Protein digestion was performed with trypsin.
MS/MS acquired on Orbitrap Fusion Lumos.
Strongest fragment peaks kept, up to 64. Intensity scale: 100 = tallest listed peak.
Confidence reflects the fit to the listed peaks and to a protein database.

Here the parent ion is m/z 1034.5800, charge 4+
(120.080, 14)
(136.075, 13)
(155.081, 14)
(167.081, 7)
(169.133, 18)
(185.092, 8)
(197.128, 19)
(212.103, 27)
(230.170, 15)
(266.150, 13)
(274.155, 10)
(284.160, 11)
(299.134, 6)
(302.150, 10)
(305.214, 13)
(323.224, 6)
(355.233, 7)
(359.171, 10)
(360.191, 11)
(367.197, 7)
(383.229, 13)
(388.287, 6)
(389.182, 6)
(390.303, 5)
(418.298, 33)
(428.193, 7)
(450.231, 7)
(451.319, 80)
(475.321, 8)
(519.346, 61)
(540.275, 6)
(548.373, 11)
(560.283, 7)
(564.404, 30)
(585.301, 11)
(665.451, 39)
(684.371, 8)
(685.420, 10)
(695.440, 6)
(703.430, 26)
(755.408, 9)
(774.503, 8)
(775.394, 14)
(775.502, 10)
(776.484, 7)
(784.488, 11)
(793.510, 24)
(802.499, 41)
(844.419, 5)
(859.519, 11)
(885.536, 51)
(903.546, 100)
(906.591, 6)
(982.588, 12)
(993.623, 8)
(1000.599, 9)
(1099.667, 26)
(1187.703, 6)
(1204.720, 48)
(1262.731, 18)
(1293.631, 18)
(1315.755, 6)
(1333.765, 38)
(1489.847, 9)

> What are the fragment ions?
| m/z | ion |
|---|---|
| 451.32 | y1 +K[TMTpro] |
| 564.40 | y2 +L |
| 665.45 | y3 +T |
| 793.51 | y4 +Q |
| 906.59 | y5 +L |
| 993.62 | y6 +S |
| 1204.72 | y8 +PN |
| 1489.85 | y11 +GVE |
| 418.30 | b1 +[TMTpro]-L |
| 519.35 | b2 +T |
| 703.43 | b4 +PS |
| 802.50 | b5 +V |
| 903.55 | b6 +T |
| 1000.60 | b7 +P |
| 1099.67 | b8 +V |
| 1262.73 | b9 +Y |
| 1333.77 | b10 +A |
| 775.50 | y4-H2O |
| 776.48 | y4-NH3 |
| 1187.70 | y8-NH3 |
| 685.42 | b4-H2O |
| 784.49 | b5-H2O |
| 885.54 | b6-H2O |
| 982.59 | b7-H2O |
| 1315.76 | b10-H2O |
| 390.30 | a1 |
| 774.50 | a5 |
| 155.08 | int PG |
| 167.08 | int PS-H2O |
| 169.13 | int PV-CO |
| 185.09 | int PS |
| 197.13 | int PV |
| 212.10 | int PN |
| 266.15 | int PSV-H2O |
| 284.16 | int PSV |
| 299.13 | int PNS |
| 302.15 | int PGF |
| 359.17 | int PNF |
| 360.19 | int PVY |
| 383.23 | int PSVV |
| 389.18 | int YAPG |
| 540.28 | int PNSLQ |
| 585.30 | int PVYAPG |
| 120.08 | imm F |
| 136.08 | imm Y |
| 305.21 | intact tag |

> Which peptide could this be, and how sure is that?
[TMTpro]-LTPSVTPVYAPGFPSVVAPNFSLGVEPNSLQTLK[TMTpro] (prob. 99%)

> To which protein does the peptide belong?
Dystonin (Dst, Q91ZU6), residues 547 to 580.

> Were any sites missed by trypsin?
Missed sites: 0.

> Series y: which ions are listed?
y1, y2, y3, y4, y5, y6, y8 and y11.

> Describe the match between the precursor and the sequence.
Theoretical m/z 1034.5798; mass error +0.2 ppm.